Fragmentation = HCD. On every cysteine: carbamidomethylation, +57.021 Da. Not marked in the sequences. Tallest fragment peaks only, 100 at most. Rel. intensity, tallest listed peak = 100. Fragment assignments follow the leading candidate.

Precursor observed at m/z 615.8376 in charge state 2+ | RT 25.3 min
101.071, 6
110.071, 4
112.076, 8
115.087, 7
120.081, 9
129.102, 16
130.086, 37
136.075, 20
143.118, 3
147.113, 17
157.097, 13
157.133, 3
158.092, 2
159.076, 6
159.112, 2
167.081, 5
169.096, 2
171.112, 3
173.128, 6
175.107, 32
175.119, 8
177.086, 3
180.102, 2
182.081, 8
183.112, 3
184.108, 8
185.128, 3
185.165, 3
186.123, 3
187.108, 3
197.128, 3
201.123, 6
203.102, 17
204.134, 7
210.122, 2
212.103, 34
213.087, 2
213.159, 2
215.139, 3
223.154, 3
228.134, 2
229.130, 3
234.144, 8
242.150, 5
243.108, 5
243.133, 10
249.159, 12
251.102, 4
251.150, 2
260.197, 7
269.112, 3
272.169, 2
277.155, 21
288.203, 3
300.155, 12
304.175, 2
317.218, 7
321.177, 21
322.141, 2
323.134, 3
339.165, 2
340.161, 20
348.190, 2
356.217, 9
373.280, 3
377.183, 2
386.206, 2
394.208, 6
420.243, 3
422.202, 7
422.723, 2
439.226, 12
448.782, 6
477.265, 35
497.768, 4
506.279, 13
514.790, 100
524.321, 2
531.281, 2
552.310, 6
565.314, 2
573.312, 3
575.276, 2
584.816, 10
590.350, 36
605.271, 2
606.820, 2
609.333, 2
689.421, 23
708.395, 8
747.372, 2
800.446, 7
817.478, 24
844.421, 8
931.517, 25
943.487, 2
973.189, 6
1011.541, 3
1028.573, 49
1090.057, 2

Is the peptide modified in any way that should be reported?
None.

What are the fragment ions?
imm Q = 101.071, y1-H2O = 129.102, y1-NH3 = 130.086, internal LG-CO = 143.118, y1 = 147.113, internal GV = 157.097, internal VS-CO = 159.112, internal VS-H2O = 169.096, internal LG = 171.112, a2 = 175.107, internal PN-CO = 184.108, internal VL-CO = 185.165, internal VS = 187.108, b2 = 203.102, internal PN = 212.103, internal VL = 213.159, internal QV = 228.134, y2 = 234.144, internal NQ = 243.108, b3 = 300.155, y3 = 321.177, internal PNQ = 340.161, y4 = 420.243, internal PNQV = 439.226, y5 = 477.265, y10-NH3^2+ = 506.279, y10^2+ = 514.790, internal PNQVL = 552.310, y11^2+ = 565.314, y6 = 590.350, internal PNQVLG = 609.333, y7 = 689.421, y8-NH3 = 800.446, y8 = 817.478, y9 = 931.517, y10-NH3 = 1011.541, y10 = 1028.573

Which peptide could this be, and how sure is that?
TTPNQVLGVSSK, probability 99%

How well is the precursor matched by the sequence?
The computed m/z is 615.8381; the error is therefore -0.7 ppm.

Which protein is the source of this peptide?
Microsomal triglyceride transfer protein large subunit (MTTP, P55157), residues 202 to 213.